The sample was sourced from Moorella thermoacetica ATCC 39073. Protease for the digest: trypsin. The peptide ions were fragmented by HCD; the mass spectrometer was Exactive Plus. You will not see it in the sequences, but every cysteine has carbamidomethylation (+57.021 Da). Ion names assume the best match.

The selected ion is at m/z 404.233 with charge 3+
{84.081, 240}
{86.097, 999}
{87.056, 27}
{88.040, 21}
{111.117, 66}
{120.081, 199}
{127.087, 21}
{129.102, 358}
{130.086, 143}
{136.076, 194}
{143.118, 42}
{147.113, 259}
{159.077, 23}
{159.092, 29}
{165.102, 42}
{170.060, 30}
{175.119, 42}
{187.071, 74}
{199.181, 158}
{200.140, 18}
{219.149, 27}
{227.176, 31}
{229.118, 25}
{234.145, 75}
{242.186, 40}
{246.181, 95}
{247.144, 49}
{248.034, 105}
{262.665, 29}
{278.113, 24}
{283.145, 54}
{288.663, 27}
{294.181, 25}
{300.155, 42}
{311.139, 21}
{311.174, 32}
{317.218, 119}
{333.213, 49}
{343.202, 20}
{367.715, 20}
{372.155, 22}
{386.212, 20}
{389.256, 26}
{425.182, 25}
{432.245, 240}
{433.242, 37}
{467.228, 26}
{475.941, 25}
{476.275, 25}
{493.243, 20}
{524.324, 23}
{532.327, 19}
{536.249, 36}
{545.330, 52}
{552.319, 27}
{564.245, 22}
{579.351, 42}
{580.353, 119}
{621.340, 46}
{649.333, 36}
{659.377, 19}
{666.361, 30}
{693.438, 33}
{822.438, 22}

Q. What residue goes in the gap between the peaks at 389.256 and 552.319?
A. The residue mass of tyrosine (Y) is 163.063, which matches the gap of 163.063.

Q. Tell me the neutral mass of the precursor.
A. 1209.677 Da, obtained as 3 × (m/z − 1.00728).

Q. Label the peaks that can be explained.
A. y1 +K = 147.113, y2 +V = 246.181, y3 +A = 317.218, y4 +D = 432.245, y5 +I = 545.330, y6 +N = 659.377, y7 +Y = 822.438, b2 +LK = 242.186, b3 +F = 389.256, b4 +Y = 552.319, b5 +N = 666.361, y1-H2O = 129.102, y1-NH3 = 130.086, b5-NH3 = 649.333, a4 = 524.324, int(DA-CO) = 159.077, int(DA) = 187.071, int(ID) = 229.118, int(YN) = 278.113, int(FY-CO) = 283.145, int(IDA) = 300.155, int(FY) = 311.139, int(FYN) = 425.182, immonium K-NH3 = 84.081, immonium L/I = 86.097, immonium N = 87.056, immonium D = 88.040, immonium F = 120.081, immonium Y = 136.076

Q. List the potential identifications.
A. LKFYNIDAVK
Certainty: 0.99

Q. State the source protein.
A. Pyruvate:ferredoxin oxidoreductase (Moth_0064, Q2RMD6), residues 535 to 544 (shared; other genes: 1).